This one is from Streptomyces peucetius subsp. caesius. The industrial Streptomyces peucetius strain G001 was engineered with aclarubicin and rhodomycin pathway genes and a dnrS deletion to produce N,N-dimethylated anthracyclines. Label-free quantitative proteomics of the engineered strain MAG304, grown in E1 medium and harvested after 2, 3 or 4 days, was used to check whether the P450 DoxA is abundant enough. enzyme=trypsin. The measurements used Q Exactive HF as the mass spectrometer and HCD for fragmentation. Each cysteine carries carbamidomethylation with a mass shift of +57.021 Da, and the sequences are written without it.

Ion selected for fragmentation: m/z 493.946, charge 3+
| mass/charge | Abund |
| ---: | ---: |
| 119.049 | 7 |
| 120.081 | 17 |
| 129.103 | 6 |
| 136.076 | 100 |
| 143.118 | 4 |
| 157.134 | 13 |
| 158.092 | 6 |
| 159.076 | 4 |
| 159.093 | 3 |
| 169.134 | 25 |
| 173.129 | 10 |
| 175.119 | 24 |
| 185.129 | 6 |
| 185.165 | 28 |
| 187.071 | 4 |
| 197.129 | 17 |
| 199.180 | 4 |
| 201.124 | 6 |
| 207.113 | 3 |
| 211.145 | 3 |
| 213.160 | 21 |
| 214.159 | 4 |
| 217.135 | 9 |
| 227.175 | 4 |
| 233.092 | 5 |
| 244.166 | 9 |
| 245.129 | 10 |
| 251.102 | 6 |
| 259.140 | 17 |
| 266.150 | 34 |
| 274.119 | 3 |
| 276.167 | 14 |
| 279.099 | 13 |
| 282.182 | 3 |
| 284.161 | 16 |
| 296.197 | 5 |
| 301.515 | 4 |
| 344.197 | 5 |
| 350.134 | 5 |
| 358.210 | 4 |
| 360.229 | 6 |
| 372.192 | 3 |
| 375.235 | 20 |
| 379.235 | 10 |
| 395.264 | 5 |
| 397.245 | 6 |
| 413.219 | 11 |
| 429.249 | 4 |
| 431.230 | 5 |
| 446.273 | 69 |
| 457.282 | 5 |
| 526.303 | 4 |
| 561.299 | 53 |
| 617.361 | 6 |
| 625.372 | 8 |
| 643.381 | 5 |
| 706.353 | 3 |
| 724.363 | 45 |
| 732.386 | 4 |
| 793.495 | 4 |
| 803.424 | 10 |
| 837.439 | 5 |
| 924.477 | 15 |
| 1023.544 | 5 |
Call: IVFPVSIYDAVTR, 0.99
PTMs: none | Elemental formula: C70H110N16O19 | Matched intensity: 81% | Bond coverage: 11 of 12 | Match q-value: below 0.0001 | Source protein: TerD family protein (OGH68_16525, A0ABY6IAE5) | Species: Streptomyces peucetius
Fragment matches:
175.119,y1
276.167,y2
375.235,y3
446.273,y4
561.299,y5
724.363,y6
924.477,y8
1023.544,y9
213.160,b2
360.229,b3
457.282,b4
643.381,b6
158.092,y1-NH3
259.140,y2-NH3
358.210,y3-NH3
429.249,y4-NH3
706.353,y6-H2O
625.372,b6-H2O
185.165,a2
159.076,DA-CO internal
169.134,PV-CO internal
173.129,SI-CO internal
187.071,DA internal
197.129,PV internal
201.124,SI internal
217.135,FP-CO internal
245.129,FP internal
251.102,YD-CO internal
266.150,PVS-H2O internal
279.099,YD internal
284.161,PVS internal
344.197,VFP internal
350.134,YDA internal
397.245,PVSI internal
431.230,FPVS internal
120.081,immonium F
136.076,immonium Y